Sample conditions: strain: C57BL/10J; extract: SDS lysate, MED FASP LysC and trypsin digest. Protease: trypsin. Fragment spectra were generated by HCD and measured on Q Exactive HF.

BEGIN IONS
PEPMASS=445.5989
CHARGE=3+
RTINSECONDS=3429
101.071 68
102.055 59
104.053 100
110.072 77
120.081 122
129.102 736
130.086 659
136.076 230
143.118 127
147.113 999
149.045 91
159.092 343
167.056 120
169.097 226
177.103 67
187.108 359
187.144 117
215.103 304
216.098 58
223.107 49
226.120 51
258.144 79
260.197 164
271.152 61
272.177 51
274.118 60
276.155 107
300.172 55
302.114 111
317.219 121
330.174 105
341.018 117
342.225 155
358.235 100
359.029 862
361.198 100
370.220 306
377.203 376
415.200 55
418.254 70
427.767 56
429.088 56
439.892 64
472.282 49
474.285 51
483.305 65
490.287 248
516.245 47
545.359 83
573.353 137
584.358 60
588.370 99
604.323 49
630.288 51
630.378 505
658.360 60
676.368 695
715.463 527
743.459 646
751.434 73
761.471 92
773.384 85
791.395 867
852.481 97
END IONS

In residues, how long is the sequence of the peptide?
The peptide is 11 residues long.

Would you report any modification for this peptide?
The answer is no.

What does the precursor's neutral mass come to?
That works out to 1333.775 Da: (m/z − 1.00728) × 3.

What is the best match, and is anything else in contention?
  RNVITYSQIIK [secure, 99%]

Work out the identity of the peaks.
101.07	Q immonium
129.10	y1-H2O
130.09	y1-NH3
136.08	Y immonium
147.11	y1
177.10	b3-NH3 2+
187.14	y3 2+
260.20	y2
271.15	b2
342.23	a3
370.22	b3
474.29	y8-H2O 2+
483.31	b4
588.37	y5
751.43	y6
852.48	y7
Another precursor seems to contribute: GFRLVGLK [z=2] - y3 317.22, b3 361.20, b5 573.35, b7 743.46